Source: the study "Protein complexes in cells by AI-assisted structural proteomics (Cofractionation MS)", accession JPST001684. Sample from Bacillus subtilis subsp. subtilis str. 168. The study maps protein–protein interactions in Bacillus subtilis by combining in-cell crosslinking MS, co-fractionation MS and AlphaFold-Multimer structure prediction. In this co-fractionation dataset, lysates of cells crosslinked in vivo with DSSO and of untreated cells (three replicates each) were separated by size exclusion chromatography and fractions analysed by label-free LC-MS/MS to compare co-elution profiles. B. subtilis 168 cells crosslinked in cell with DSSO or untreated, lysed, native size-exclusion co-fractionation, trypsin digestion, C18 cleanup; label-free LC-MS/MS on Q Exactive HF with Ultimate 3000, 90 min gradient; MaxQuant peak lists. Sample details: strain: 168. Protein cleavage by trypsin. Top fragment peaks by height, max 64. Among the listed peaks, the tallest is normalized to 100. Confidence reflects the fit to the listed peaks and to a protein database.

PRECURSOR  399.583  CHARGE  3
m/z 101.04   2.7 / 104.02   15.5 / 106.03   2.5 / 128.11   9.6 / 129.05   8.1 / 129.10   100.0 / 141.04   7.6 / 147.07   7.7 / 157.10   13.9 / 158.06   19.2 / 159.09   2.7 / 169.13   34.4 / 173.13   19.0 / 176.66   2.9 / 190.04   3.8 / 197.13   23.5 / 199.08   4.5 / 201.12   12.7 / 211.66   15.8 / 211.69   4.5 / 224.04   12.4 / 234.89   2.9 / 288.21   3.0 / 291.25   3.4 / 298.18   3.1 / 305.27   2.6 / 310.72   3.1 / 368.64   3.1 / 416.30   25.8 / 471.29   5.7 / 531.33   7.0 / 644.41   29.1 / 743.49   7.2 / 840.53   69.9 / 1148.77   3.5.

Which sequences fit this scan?
GVVTPVIDLRK
Assignment confidence: 0.99
Alternatives: none found

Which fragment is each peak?
416.30: y3 | 531.33: y4 | 644.41: y5 | 743.49: y6 | 840.53: y7 | 471.29: y8^2+ | 157.10: b2 | 129.10: a2 | 169.13: internal-PV-28 | 173.13: internal-VT-28 | 197.13: internal-PV | 201.12: internal-VT | 298.18: internal-VTP

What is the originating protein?
Chemotaxis protein CheW (cheW, P39802), residues 55 to 65.